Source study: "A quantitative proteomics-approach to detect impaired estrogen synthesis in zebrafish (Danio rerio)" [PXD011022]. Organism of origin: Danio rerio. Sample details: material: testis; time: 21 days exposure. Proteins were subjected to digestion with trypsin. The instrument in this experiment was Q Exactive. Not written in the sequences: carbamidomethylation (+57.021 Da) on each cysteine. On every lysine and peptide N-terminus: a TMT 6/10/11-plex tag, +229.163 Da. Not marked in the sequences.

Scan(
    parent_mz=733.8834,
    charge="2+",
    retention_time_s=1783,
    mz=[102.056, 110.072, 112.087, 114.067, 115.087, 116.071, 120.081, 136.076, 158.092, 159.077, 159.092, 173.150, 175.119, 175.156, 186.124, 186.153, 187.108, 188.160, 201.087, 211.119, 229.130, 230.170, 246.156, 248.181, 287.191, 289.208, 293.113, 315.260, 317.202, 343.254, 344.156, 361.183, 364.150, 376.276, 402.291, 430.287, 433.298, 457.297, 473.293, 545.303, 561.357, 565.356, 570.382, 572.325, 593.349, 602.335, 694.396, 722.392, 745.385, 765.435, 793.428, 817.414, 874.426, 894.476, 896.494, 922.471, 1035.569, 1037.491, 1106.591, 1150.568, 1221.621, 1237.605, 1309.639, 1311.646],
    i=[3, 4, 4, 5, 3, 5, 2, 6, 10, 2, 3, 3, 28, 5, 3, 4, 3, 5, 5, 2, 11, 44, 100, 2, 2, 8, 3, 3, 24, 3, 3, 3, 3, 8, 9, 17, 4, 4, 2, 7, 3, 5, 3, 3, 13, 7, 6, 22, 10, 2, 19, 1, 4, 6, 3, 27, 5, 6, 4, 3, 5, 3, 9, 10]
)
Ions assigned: 246.156 [y2]; 230.170 [whole tag]; 175.119 [y1]; 922.471 [b6]; 317.202 [b1]; 722.392 [b4]; 793.428 [b5]; 430.287 [b2]; 593.349 [b3]; 229.130 [y2-NH3]; 158.092 [y1-NH3]; 745.385 [y7]; 402.291 [a2]; 289.208 [a1]; 545.303 [y5]; 136.076 [immonium Y]; 894.476 [a6]; 694.396 [a4]; 1037.491 [y9]; 565.356 [a3]; 1221.621 [b9]; 201.087 [internal EA]; 112.087 [immonium R-NH3]; 874.426 [y8]; 1106.591 [b8]; 102.056 [immonium E]; 1150.568 [y10]; 344.156 [y3-NH3]; 364.150 [internal YEA]; 293.113 [internal YE]; 361.183 [y3]; 765.435 [a5]
Candidate: SLYEAELADAR
Confidence: very high, 99%
Modifications: only the fixed ones; Molecular formula: C61[13C]4H104N15[15N]O22; Theoretical neutral mass: 1465.7616 Da; Intensity explained: 77%; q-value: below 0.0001; From protein: Lamin-B2 (lmnb2, B3DFN3); Position in protein: 74-84; Precursor neutral mass: 1465.752 Da; Residues the ladder does not order: L7-A8